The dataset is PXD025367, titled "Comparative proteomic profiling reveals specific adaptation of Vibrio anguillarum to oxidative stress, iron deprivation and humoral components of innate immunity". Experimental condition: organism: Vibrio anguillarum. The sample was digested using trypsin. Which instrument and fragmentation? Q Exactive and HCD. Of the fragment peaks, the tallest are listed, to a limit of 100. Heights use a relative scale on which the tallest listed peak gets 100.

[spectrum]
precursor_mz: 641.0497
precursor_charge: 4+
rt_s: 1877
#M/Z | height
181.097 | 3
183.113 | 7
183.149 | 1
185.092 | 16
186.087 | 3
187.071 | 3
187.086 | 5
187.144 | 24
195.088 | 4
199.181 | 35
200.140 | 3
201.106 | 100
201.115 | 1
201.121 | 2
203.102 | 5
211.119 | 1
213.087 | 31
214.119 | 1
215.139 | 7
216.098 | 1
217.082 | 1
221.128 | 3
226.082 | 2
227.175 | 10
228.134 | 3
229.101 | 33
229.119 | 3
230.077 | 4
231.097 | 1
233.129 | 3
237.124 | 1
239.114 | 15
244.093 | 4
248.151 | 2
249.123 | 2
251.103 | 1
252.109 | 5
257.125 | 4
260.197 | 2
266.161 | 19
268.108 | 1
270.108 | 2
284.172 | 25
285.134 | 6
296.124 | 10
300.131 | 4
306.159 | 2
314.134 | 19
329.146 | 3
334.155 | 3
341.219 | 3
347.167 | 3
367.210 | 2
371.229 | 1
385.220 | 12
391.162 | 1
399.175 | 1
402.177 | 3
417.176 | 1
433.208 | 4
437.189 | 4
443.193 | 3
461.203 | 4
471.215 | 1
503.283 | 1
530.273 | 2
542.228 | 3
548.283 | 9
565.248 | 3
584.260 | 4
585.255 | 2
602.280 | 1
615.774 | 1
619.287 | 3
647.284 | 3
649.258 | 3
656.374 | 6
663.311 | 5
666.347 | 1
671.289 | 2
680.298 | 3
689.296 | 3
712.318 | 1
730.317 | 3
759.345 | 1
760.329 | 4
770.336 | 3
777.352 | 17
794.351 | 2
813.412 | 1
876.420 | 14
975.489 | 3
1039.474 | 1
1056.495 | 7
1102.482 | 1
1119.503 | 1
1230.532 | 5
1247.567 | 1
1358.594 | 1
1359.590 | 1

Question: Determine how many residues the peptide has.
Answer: Length: 21 residues.

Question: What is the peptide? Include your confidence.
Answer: PMPDTFWFHNGQQVVNDYTHK
Conf.: confident, 99%

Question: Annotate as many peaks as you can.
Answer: 201.106 is a2, 229.101 is b2, 266.161 is y2-H2O, 284.172 is y2, 296.124 is int PDT-H2O, 300.131 is int NGQ, 314.134 is int PDT, 329.146 is int VND, 367.210 is y3-H2O, 385.220 is y3, 399.175 is int FHN, 402.177 is int YTH, 437.189 is int HNGQ, 461.203 is int PDTF, 471.215 is int WFH, 530.273 is y4-H2O, 542.228 is b5, 548.283 is y4, 585.255 is int WFHN, 647.284 is int PDTFW, 663.311 is y5, 671.289 is b6-H2O, 689.296 is b6, 759.345 is y6-H2O, 760.329 is y6-NH3, 777.352 is y6, 794.351 is int PDTFWF, 876.420 is y7, 975.489 is y8

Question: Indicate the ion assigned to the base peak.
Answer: Peak at m/z 201.106, assigned a2: the first 2 residues (PM), charge 1+, minus CO.